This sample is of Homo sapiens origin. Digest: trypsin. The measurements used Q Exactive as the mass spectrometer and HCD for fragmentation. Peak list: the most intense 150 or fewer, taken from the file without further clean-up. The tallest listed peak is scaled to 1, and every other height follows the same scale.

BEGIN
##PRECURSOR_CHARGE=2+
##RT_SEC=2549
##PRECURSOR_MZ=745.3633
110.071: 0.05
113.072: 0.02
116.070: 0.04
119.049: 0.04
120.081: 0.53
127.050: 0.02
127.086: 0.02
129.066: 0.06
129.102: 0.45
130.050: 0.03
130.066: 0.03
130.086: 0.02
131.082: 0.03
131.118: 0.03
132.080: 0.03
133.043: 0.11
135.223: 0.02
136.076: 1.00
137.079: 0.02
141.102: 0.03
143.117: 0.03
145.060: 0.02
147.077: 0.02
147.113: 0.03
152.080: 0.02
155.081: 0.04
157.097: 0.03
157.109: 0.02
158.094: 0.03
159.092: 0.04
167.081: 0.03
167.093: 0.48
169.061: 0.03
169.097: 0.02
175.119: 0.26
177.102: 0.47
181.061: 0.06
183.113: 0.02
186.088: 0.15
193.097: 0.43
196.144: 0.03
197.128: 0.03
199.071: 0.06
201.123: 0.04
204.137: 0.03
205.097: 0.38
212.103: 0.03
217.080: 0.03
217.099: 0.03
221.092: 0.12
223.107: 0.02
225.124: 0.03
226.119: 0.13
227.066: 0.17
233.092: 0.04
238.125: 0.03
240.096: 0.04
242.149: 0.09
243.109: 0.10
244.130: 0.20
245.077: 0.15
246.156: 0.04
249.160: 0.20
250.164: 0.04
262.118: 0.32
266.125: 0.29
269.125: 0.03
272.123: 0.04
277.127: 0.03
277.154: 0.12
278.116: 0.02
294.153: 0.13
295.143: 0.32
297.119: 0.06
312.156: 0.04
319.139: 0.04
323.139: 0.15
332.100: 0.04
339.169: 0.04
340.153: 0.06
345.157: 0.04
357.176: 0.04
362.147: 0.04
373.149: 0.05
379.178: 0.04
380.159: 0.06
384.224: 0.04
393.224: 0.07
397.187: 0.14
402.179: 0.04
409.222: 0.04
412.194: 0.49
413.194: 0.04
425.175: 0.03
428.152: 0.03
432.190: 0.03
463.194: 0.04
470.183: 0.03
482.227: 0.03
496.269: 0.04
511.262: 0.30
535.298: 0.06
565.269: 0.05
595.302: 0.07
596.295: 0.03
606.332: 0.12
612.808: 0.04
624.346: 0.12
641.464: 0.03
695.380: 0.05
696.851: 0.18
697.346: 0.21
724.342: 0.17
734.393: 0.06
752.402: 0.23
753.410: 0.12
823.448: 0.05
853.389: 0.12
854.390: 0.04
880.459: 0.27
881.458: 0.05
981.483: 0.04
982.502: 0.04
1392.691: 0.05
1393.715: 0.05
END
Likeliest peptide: GFGYGQGAGALVH(+57.02)AQ (more likely than not, 75%)
Neutral mass: 1488.712 Da
Peak identities:
ion	m/z
Imm-H	110.071
Imm-F	120.081
y1-H2O	129.066
y1-NH3	130.050
Imm-Y	136.076
Imm-Y isotope	137.079
y1	147.077
a2	177.102
int(GAG)	186.088
b2	205.097
int(GAL)	242.149
int(GQG)	243.109
b3	262.118
a4	397.187
y3	412.194
y3 isotope	413.194
b4	425.175
y4	511.262
y5	624.346
y6	695.380
y7	752.402
y7 isotope	753.410
y8	823.448
y9	880.459
y9 isotope	881.458